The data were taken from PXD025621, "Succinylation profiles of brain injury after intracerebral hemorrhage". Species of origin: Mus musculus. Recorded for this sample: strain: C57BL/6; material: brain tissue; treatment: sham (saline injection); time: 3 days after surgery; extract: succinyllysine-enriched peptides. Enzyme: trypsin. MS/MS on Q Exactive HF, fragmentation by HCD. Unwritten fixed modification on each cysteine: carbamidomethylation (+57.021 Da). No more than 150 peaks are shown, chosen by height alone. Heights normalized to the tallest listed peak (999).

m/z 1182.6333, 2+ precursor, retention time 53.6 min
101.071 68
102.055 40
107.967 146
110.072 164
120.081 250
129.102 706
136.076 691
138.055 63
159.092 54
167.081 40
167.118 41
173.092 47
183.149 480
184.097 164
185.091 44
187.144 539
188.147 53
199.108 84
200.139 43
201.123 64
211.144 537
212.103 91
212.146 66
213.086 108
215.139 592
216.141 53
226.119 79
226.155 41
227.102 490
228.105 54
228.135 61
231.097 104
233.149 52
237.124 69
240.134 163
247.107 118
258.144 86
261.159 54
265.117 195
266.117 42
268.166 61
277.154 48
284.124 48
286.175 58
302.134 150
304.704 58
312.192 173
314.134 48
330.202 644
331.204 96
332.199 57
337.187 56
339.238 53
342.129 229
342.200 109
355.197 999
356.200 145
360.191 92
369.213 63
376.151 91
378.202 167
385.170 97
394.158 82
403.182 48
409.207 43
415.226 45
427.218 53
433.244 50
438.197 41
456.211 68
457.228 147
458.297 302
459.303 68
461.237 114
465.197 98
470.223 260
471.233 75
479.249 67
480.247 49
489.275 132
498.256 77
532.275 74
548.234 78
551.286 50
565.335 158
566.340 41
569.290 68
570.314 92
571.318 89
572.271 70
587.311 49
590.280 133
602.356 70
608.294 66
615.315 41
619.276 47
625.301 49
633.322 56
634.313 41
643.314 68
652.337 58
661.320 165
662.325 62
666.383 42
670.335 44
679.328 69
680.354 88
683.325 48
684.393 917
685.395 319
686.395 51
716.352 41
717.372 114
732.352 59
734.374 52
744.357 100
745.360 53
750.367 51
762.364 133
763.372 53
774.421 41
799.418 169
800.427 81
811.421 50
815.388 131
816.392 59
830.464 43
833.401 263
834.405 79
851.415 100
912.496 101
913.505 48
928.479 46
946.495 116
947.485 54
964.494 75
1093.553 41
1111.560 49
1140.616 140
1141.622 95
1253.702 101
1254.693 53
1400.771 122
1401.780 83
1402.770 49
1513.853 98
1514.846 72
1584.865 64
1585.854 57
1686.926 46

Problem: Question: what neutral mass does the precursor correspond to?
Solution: The neutral mass is 2363.252 Da, from (m/z − 1.00728) × 2.

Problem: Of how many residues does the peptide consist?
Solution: 20 amino acid residues.

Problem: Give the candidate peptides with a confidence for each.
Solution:
1) TLYTEATALFIK(succ)LDPEKPLT 0.99

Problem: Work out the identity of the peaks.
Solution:
102.055	y_1-18
120.081	immonium F
136.076	immonium Y
173.092	int. AT
183.149	int. PL-28
185.091	int. DP-28
187.144	a_2
188.147	a_2+i
199.108	int. PE-28
211.144	int. PL
212.146	int. PL+i
213.086	int. DP
215.139	b_2
216.141	b_2+i
226.155	int. KP
227.102	int. PE
228.105	int. PE+i
231.097	int. TE
233.149	y_2
237.124	int. YT-28
240.134	int. EK-18
247.107	int. YT-18
258.144	int. EK
261.159	int. LF
265.117	int. YT
268.166	int. TAL-18
277.154	int. LY
284.124	int. TEA-18
286.175	int. TAL
302.134	int. TEA
312.192	y_3-18
330.202	y_3
331.204	y_3+i
332.199	int. ALF
337.187	int. PEK-18
339.238	int. KPL
342.129	int. DPE
342.200	int. IK(succ)
355.197	int. PEK
356.200	int. PEK+i
360.191	b_3-18
376.151	int. YTE-18
378.202	b_3
394.158	int. YTE
403.182	int. TEAT
433.244	int. TALF
457.228	int. K(succ)LD
458.297	y_4
459.303	y_4+i
461.237	b_4-18
465.197	int. YTEA
470.223	int. DPEK
479.249	b_4
565.335	int. PEKPL
566.340	int. PEKPL+i
570.314	y_5-17
590.280	b_5-18
602.356	int. LFIK(succ)
608.294	b_5
661.320	b_6-18
662.325	b_6-18+i
666.383	y_6-18
679.328	b_6
684.393	y_6
685.395	y_6+i
686.395	y_6+2i
762.364	b_7-18
763.372	b_7-18+i
774.421	b_13-18(2+)
799.418	y_7
800.427	y_7+i
833.401	b_8-18
834.405	b_8-18+i
851.415	b_8
912.496	y_8
913.505	y_8+i
946.495	b_9-18
964.494	b_9
1093.553	b_10-18
1111.560	b_10
1140.616	y_9
1141.622	y_9+i
1253.702	y_10
1400.771	y_11
1401.780	y_11+i
1513.853	y_12
1514.846	y_12+i